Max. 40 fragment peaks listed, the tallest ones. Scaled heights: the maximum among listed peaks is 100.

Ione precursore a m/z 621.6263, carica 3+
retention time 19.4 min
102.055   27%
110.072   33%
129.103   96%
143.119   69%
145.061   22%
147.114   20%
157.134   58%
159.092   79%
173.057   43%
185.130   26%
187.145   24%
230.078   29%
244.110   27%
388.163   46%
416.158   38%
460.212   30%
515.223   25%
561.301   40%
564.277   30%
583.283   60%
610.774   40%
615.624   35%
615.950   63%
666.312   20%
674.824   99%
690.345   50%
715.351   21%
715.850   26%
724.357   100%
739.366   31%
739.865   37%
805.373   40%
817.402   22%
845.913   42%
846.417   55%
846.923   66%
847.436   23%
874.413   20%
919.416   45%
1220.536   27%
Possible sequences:
1) N[+0.9840]GGWVKTAENDEEREK	99%
Mods: deamidation on N1 | Mass error: +6.9 ppm | Cleavages seen: 11 of 15 | Protein: Glycolate oxidase (SAMN02745219_02946, A0A1M6KQQ4) | Measured neutral mass: 1861.857 Da | Order taken from the database: T7-E9, E13-E15
Marked peaks: 147.114 is y1 +K | 561.301 is y4 +ERE | 690.345 is y5 +E | 805.373 is y6 +D | 919.416 is y7 +N | 460.212 is y7++ | 1220.536 is y10 +TAE | 610.774 is y10++ | 674.824 is y11++ +K | 724.357 is y12++ +V | 817.402 is y13++ +W | 845.913 is y14++ +G | 564.277 is y14+++ | 874.413 is y15++ +G | 583.283 is y15+++ | 173.057 is b2 +N[+0.9840]G | 230.078 is b3 +G | 416.158 is b4 +W | 515.223 is b5 +V | 129.103 is y1-H2O | 666.312 is y11-NH3++ | 715.351 is y12-H2O++ | 715.850 is y12-NH3++ | 145.061 is a2 | 388.163 is a4 | 615.624 is p-H2O+++ | 615.950 is p-NH3+++ | 244.110 is GW internal | 102.055 is imm. E | 159.092 is imm. W | 846.417 is y14++ M+1 | 846.923 is y14++ M+2

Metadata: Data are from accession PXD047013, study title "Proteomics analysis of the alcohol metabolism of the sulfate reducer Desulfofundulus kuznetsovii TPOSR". This sample is of Desulfofundulus sp. TPOSR origin. Sample conditions: strain: TPOSR (DSM 110707); genome: GCF_011393055.1; material: cells; treatment: lactate (20 mM) as electron donor; time: mid-exponential phase. Digest: trypsin. Run on Orbitrap Exploris 480, fragmented with HCD.